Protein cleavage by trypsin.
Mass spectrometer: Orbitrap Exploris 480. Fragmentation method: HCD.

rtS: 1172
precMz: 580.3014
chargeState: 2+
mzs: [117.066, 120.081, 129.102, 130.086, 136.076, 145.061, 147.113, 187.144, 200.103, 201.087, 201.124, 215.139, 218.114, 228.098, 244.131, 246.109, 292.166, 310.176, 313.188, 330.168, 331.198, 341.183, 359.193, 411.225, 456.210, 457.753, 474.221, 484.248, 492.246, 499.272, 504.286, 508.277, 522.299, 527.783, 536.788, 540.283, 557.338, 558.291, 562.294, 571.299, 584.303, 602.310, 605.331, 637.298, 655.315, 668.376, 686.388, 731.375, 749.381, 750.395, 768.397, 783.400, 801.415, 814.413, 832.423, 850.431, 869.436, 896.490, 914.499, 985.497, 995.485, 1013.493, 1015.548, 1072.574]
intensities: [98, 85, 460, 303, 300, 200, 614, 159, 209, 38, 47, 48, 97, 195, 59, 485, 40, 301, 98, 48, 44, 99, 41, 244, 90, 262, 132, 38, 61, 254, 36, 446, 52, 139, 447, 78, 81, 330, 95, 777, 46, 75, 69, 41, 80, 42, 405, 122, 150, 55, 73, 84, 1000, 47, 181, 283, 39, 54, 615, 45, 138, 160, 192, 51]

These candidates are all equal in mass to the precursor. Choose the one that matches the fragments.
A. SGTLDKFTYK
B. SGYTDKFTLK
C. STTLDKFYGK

A, i.e. SGTLDKFTYK. A count of matched b and y ions gives 20 for A, 7 for B and 4 for C.

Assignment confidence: 90%
Fragment matches: 147.113 [y1 +K]; 310.176 [y2 +Y]; 411.225 [y3 +T]; 558.291 [y4 +F]; 686.388 [y5 +K]; 801.415 [y6 +D]; 914.499 [y7 +L]; 457.753 [y7 2+]; 1015.548 [y8 +T]; 508.277 [y8 2+]; 1072.574 [y9 +G]; 536.788 [y9 2+]; 145.061 [b2 +SG]; 246.109 [b3 +T]; 359.193 [b4 +L]; 474.221 [b5 +D]; 602.310 [b6 +K]; 749.381 [b7 +F]; 850.431 [b8 +T]; 1013.493 [b9 +Y]; 129.102 [y1-H2O]; 130.086 [y1-NH3]; 292.166 [y2-H2O]; 540.283 [y4-H2O]; 668.376 [y5-H2O]; 783.400 [y6-H2O]; 896.490 [y7-H2O]; 499.272 [y8-H2O 2+]; 527.783 [y9-H2O 2+]; 228.098 [b3-H2O]; 341.183 [b4-H2O]; 456.210 [b5-H2O]; 584.303 [b6-H2O]; 731.375 [b7-H2O]; 832.423 [b8-H2O]; 995.485 [b9-H2O]; 117.066 [a2]; 218.114 [a3]; 331.198 [a4]; 985.497 [a9]; 571.299 [precursor-H2O 2+]; 187.144 [int(TL-CO)]; 215.139 [int(TL)]; 244.131 [int(DK)]; 330.168 [int(TLD)]; 492.246 [int(DKFT)]; 504.286 [int(LDKF)]; 120.081 [imm. F]; 136.076 [imm. Y]